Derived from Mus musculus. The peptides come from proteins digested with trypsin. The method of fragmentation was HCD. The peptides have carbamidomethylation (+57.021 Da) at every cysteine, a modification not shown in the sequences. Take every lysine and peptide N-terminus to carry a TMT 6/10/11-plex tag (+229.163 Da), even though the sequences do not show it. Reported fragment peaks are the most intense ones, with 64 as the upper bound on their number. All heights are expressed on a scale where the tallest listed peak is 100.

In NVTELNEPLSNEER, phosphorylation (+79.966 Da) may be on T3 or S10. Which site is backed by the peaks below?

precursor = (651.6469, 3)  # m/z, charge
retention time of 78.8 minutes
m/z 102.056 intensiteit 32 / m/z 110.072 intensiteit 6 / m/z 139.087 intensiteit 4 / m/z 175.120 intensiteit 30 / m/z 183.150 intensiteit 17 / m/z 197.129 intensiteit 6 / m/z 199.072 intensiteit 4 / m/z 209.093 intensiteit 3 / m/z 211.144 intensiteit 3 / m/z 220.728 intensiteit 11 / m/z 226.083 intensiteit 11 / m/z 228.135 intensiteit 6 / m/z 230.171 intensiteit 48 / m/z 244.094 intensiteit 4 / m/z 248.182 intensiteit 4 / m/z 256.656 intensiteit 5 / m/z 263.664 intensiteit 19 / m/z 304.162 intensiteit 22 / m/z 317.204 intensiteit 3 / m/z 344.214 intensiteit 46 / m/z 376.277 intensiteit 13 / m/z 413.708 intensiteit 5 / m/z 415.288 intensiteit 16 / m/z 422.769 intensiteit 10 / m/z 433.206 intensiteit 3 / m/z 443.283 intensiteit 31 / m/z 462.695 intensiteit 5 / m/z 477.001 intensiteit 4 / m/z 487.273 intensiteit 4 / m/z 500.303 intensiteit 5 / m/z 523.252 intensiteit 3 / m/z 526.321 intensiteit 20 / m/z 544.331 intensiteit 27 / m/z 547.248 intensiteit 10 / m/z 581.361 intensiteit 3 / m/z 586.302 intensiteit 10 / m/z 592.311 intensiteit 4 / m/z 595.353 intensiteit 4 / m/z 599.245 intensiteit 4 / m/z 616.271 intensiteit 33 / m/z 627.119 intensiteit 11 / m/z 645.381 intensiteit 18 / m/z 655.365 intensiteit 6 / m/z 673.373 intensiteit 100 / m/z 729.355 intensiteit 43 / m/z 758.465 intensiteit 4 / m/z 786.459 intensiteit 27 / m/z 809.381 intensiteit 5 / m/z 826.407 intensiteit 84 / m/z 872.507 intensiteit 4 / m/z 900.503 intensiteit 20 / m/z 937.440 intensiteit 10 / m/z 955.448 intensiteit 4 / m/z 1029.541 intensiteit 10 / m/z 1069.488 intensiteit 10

S10 carries the modification: NVTELNEPLS[+79.9663]NEER. S10 accounts for b3 at 544.331, b4 at 673.373 and b5 at 786.459, which T3 cannot do.

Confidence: 99%
Interpreted peaks: {"175.120": "y1", "304.162": "y2", "433.206": "y3", "547.248": "y4", "462.695": "y7++", "344.214": "b1", "443.283": "b2", "544.331": "b3", "673.373": "b4", "786.459": "b5", "900.503": "b6", "1029.541": "b7", "616.271": "y5-H3PO4", "729.355": "y6-H3PO4", "826.407": "y7-H3PO4", "413.708": "y7-H3PO4++", "955.448": "y8-H3PO4", "1069.488": "y9-H3PO4", "526.321": "b3-H2O", "655.365": "b4-H2O", "415.288": "a2", "645.381": "a4", "758.465": "a5", "872.507": "a6", "183.150": "internal-PL-CO", "211.144": "internal-PL", "226.083": "internal-NE-H2O", "228.135": "internal-LN", "244.094": "internal-NE", "102.056": "imm E", "230.171": "intact tag"}